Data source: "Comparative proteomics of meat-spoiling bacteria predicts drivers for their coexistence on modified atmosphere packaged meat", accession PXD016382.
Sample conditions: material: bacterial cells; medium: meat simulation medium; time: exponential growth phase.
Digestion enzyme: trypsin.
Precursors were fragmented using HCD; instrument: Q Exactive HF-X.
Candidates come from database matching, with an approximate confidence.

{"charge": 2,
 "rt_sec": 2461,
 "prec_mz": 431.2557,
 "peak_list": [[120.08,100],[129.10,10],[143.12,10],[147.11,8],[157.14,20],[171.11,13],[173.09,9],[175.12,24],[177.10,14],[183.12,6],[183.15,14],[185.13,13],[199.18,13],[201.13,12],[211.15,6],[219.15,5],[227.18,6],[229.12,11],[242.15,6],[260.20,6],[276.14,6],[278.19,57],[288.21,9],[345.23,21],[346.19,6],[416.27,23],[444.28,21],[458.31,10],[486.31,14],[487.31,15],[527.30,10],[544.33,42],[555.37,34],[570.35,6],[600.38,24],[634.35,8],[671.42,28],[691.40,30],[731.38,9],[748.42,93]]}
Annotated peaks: 120.08 imm(F), 143.12 a2, 171.11 b2, 175.12 y1, 242.15 internal QI, 276.14 internal FQ, 288.21 y2, 416.27 y3, 527.30 y4-NH3, 544.33 y4, 691.40 y5, 748.42 y6
Possible peptides:
1. LGFQQIR | 0.99
Modifications: none; Bond coverage: 6 of 6; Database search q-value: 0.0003; Precursor neutral mass: 860.497 Da